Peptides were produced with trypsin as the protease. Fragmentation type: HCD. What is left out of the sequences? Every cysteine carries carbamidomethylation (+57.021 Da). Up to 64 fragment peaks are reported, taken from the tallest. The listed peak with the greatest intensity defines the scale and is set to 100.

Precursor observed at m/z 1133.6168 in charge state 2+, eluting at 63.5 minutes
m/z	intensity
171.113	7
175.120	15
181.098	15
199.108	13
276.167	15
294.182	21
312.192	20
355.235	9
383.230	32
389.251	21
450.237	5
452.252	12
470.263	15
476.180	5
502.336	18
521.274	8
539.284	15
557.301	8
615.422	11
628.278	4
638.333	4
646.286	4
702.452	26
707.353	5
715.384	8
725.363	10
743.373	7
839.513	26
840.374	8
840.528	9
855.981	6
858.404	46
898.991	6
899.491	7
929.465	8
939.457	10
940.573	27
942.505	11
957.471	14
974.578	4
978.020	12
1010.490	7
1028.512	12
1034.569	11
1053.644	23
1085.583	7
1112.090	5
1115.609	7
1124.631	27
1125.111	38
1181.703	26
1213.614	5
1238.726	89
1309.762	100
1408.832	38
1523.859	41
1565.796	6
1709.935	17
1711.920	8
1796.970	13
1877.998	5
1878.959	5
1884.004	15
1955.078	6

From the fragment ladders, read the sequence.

Precursor m/z 1133.6168, charge 2+, neutral mass 2265.219 Da.

Stepping through the y ions from the C-terminus, beginning from water plus a proton (19.018):
y1 175.120: +156.102 = R
y2 276.167: +101.047 = T
y3 389.251: +113.084 = L/I
y4 502.336: +113.085 = L/I
y5 615.422: +113.086 = L/I
y6 702.452: +87.030 = S
y7 839.513: +137.061 = H
y9 1053.644: +214.131 = possibly L/I + T (order not shown)
y(n) 1181.703: +128.059 = possibly Q, or A + G (order not shown)
y(n) 1238.726: +57.023 = G
y(n) 1309.762: +71.036 = A
y(n) 1408.832: +99.070 = V
y(n) 1523.859: +115.027 = D
y(n) 1709.935: +186.076 = W
y(n) 1796.970: +87.035 = S
y(n) 1884.004: +87.034 = S
The whole peptide (MH+) lies 382.22 above the last y ion, matching unidentified residues

b-ion ladder, read starting at the N-terminus, from a single proton (1.007):
b2 199.108: +198.101 = possibly P + T (order not shown)
b3 312.192: +113.084 = L/I
b4 383.230: +71.038 = A
b5 470.263: +87.033 = S
b7 743.373: +273.110 = possibly C(+57.02) + L/I, or S + W (order not shown)
b8 858.404: +115.031 = D
b9 957.471: +99.067 = V
b10 1028.512: +71.041 = A
b(n) 1877.998: +849.486 = unidentified residues
The gap from the last b ion to the whole peptide (MH+, less water) is 370.22, which corresponds to unidentified residues

From these steps alone: [gap 198.101]LASSWDVAG[gap 128.059][gap 214.131]HSLLLTR. Read L as L or I.

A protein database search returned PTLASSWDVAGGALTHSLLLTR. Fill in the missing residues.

The gap of 198.101 is PT, calculated 198.100.
The gap of 128.059 is GA, calculated 128.059.
The gap of 214.131 is LT, calculated 214.132.
Its calculated mass is 2265.212 Da, and the precursor gives 2265.219.

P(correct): 0.99
Identified fragments: [(175.120, "y1"), (276.167, "y2"), (389.251, "y3"), (502.336, "y4"), (615.422, "y5"), (702.452, "y6"), (839.513, "y7"), (1053.644, "y9"), (1181.703, "y11"), (1238.726, "y12"), (1309.762, "y13"), (1408.832, "y14"), (1523.859, "y15"), (1709.935, "y16"), (1796.970, "y17"), (898.991, "y17^2"), (1884.004, "y18"), (942.505, "y18^2"), (978.020, "y19^2"), (1034.569, "y20^2"), (199.108, "b2"), (312.192, "b3"), (383.230, "b4"), (470.263, "b5"), (743.373, "b7"), (858.404, "b8"), (957.471, "b9"), (1028.512, "b10"), (1877.998, "b19"), (181.098, "b2-18"), (294.182, "b3-18"), (452.252, "b5-18"), (539.284, "b6-18"), (725.363, "b7-18"), (939.457, "b9-18"), (1010.490, "b10-18"), (171.113, "a2"), (355.235, "a4"), (715.384, "a7"), (1125.111, "parent-17^2"), (476.180, "SSWD internal"), (899.491, "y17^2 13C")]